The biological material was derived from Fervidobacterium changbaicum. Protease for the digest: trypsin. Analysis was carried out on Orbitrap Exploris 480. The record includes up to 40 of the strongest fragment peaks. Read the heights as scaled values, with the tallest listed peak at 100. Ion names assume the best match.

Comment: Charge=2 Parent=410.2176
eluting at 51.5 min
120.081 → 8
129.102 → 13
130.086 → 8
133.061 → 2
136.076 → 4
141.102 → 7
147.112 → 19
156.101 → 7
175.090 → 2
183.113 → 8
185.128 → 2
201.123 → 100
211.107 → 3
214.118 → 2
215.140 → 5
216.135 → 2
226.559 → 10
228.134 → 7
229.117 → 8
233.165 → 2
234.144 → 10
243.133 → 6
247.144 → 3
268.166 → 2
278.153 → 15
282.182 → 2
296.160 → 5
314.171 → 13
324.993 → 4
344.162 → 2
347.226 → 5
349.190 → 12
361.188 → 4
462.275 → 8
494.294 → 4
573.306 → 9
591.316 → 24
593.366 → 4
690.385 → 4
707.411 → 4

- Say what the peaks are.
  201.12 = a(2) | 591.32 = y(5) | 147.11 = y(1) | 278.15 = y(2) | 314.17 = ELA internal | 129.10 = y(1)-H2O | 349.19 = y(3) | 573.31 = y(5)-H2O | 229.12 = b(2) | 462.28 = y(4) | 130.09 = y(1)-NH3 | 243.13 = IE internal | 215.14 = IE-CO internal | 296.16 = y(5)^2 | 211.11 = b(2)-H2O | 185.13 = LA internal

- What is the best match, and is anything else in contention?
  DIELAMK
Posterior probability: 0.99

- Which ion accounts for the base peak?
  You are looking at a(2) at m/z 201.123, which corresponds to the first 2 residues (DI), charge 1+, minus CO.

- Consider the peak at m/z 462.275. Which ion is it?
  m/z 462.275: y(4), the last 4 residues (LAMK), charge 1+.

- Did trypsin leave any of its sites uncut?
  It has none.